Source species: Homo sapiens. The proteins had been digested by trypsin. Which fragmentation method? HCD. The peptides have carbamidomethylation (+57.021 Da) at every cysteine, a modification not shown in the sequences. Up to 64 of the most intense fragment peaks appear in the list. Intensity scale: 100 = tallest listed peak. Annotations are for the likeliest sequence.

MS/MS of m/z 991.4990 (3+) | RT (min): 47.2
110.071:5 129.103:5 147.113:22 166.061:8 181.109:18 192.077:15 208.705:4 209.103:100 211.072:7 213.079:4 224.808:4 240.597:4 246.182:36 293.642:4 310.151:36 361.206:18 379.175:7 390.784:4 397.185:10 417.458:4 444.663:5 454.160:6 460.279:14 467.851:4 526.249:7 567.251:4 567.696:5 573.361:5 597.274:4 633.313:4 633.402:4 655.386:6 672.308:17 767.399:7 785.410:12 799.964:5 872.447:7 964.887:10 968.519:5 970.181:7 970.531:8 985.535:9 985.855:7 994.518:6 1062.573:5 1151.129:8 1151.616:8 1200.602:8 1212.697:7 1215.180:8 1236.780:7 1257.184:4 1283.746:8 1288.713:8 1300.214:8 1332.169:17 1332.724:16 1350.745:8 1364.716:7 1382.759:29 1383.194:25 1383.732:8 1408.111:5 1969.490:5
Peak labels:
| m/z | ion |
|---|---|
| 147.113 | y1 |
| 246.182 | y2 |
| 361.206 | y3 |
| 181.109 | y3^2 |
| 460.279 | y4 |
| 573.361 | y5 |
| 1332.169 | y25^2 |
| 209.103 | b2 |
| 310.151 | b3 |
| 397.185 | b4 |
| 672.308 | b6 |
| 129.103 | y1-H2O |
| 379.175 | b4-H2O |
| 526.249 | b5-H2O |
| 110.071 | immonium H |
Leading candidate: AHTSFQISLSVSYTGSRSASNM[+15.9949]AIVDVK
Posterior probability: 90%
Formula: C127H206N36O44S; Mass error: +1.4 ppm; Bond coverage: 9 of 27; Source protein: Alpha-2-macroglobulin (A2M, P01023); Location: 1357-1384; Precursor neutral mass: 2971.475 Da; Residues whose order the peaks leave open: A1-H2, F5-Q6, I7-A23